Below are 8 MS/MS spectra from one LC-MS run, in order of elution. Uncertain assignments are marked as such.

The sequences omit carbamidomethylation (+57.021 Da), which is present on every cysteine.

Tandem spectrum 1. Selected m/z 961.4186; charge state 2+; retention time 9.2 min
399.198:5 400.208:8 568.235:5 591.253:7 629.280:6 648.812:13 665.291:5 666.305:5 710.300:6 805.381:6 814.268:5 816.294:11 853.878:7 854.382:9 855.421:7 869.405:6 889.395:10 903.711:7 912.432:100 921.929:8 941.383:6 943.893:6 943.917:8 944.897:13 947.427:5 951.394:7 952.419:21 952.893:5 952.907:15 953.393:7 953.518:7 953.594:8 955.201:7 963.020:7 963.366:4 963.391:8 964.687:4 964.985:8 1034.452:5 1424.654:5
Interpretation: NTPSQHSHSIQHS(+79.97)PER
Reliability: fair
Next best: NTPSQHSHS(+79.97)IQHSPER (speculative)
From protein: Bcl-2-associated transcription factor 1 (BCLAF1, Q9NYF8)
Matched peaks, taking the likeliest candidate:
629.28 → y10++
853.88 → y14++
665.29 → b6+
889.40 → b8+
816.29 → y6-NH3+
648.81 → y11-H3PO4++
1424.65 → y12-H3PO4+
855.42 → y15-H3PO4++
912.43 → precursor-H3PO4++
952.42 → precursor-H2O++
952.91 → precursor-NH3++
854.38 → y14++ iso1

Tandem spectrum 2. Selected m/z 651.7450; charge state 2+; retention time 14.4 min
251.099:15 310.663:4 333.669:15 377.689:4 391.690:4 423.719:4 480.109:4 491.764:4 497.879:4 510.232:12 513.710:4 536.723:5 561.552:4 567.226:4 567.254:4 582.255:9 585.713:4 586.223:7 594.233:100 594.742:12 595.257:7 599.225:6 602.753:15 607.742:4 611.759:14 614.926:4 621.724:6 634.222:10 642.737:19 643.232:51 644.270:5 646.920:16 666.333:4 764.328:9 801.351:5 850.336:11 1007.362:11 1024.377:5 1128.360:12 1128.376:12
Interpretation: DYY(+79.97)DRGYDR
Reliability: good
Formula: C53H72N15O22P
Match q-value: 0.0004
From protein: Transformer-2 protein homolog beta (TRA2B, P62995)
Matched peaks:
510.23 → y4+
666.33 → y5+
333.67 → y5++
1024.38 → y7+
594.23 → y8++
1128.36 → b8+
764.33 → y6-NH3+
1007.36 → y7-NH3+
585.71 → y8-NH3++
251.10 → a2+
602.75 → precursor-H3PO4++
642.74 → precursor-H2O++
643.23 → precursor-NH3++

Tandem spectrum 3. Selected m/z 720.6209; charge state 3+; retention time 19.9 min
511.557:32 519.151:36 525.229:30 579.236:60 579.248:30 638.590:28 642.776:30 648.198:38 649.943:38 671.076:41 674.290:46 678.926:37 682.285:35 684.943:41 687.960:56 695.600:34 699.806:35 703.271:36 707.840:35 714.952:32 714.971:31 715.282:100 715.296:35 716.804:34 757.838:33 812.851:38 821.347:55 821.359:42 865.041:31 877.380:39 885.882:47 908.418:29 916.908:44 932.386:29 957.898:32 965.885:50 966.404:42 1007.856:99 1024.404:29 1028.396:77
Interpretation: NDCEENGLAKES(+79.97)EDDLNK
Reliability: good
Formula: C81H131N24O41PS
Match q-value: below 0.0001
From protein: 17S U2 SnRNP complex component HTATSF1 (HTATSF1, O43719)
Matched peaks:
579.24 → y9++
699.81 → y12++
821.36 → y14++
885.88 → y15++
965.89 → y16++
519.15 → b4+
648.20 → b5+
707.84 → y13-H3PO4++
812.85 → y14-NH3++
916.91 → y16-H3PO4++
687.96 → precursor-H3PO4+++
714.95 → precursor-NH3+++

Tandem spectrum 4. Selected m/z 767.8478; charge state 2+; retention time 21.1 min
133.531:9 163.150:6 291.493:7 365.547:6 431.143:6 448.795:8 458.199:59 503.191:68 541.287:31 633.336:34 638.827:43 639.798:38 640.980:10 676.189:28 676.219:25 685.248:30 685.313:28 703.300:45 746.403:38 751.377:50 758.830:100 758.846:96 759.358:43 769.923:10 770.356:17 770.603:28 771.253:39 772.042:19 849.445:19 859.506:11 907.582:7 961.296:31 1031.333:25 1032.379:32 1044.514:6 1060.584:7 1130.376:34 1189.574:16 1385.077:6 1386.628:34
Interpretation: EESSY(+79.97)ILESNRK
Reliability: good
Formula: C61H100N17O27P
From protein: Protein RUFY3 (RUFY3, Q7L099)
Matched peaks:
633.34 → y5+
859.51 → y7+
1189.57 → y9+
676.19 → b5+
771.25 → b6-H2O+
758.83 → precursor-H2O++

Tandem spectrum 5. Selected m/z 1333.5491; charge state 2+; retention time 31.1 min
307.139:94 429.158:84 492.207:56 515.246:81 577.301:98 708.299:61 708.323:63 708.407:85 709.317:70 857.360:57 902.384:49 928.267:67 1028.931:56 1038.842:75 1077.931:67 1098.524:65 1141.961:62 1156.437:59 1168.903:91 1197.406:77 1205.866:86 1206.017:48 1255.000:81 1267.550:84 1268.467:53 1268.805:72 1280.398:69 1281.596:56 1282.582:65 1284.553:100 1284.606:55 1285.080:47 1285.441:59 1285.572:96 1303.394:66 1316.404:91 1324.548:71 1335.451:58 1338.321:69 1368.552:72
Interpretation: ASNLEGESNSSET(+79.97)PSTSTVWGGTCK
Reliability: speculative
Next best: ASNLEGESNSSETPSTS(+79.97)TVWGGTCK (speculative); ASNLEGESNSS(+79.97)ETPSTSTVWGGTCK (speculative); ASNLEGESNSSETPSTST(+79.97)VWGGTCK (speculative)
Matched peaks, taking the likeliest candidate:
307.14 → y2+
708.32 → y6+
515.25 → b5+
902.38 → b9+
1284.55 → precursor-H3PO4++
1324.55 → precursor-H2O++

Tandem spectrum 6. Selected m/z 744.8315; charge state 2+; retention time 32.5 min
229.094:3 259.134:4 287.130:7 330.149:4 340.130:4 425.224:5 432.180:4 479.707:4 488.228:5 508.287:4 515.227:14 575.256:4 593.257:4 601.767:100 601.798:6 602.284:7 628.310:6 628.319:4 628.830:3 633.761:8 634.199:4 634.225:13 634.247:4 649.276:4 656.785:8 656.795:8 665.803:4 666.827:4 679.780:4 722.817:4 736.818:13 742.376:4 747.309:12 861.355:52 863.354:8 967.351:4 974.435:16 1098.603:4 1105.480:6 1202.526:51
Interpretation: TGQPMINLY(+79.97)TDR
Reliability: firm
Formula: C60H98N17O23PS
From protein: RNA-binding protein FUS (FUS, P35637)
Matched peaks:
634.23 → y4+
747.31 → y5+
861.36 → y6+
974.44 → y7+
1105.48 → y8+
1202.53 → y9+
601.77 → y9++
665.80 → y10++
287.13 → b3+
515.23 → b5+
628.31 → b6+
593.26 → y9-NH3++
656.80 → y10-H2O++

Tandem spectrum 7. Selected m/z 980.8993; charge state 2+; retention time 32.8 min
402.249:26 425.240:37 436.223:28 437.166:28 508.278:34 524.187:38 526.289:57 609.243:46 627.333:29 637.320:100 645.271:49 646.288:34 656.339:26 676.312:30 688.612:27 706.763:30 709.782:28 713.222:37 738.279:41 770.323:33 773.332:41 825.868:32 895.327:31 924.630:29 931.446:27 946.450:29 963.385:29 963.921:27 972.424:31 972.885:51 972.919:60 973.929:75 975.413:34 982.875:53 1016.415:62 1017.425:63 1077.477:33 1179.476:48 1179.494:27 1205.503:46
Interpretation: SAYDSTMETMNY(+79.97)AQIR
Reliability: tentative
Matched peaks:
975.41 → y7+
1205.50 → y9+
437.17 → b4+
738.28 → b7-H2O+

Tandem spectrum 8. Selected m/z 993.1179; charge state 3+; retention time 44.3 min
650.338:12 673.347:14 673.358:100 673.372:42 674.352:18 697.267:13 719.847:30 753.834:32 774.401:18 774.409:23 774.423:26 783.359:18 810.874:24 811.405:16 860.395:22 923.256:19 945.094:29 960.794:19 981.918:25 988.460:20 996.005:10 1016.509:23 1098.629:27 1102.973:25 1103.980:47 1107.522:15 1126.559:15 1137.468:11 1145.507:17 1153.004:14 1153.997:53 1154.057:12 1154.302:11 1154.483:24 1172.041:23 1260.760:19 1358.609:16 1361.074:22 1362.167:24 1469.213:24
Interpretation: KKPEDS(+79.97)PSDDDVLIVY(+79.97)ELTPTAEQK
Reliability: fair
Next best: KKPEDSPS(+79.97)DDDVLIVY(+79.97)ELTPTAEQK (speculative)
From protein: E3 SUMO-protein ligase RanBP2 (RANBP2, P49792)
Matched peaks, taking the likeliest candidate:
673.35 → y6+
774.40 → y7+
1016.51 → y9+
1358.61 → y11+
1361.07 → y23++
697.27 → b12++
753.83 → b13++
1153.00 → b19++

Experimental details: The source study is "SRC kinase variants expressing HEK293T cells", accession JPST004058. The sample under study is from Homo sapiens. Sample details: strain: HEK293T; material: cell lysate; extract: TiO2 phosphopeptide enrichment. Digestion enzyme: trypsin.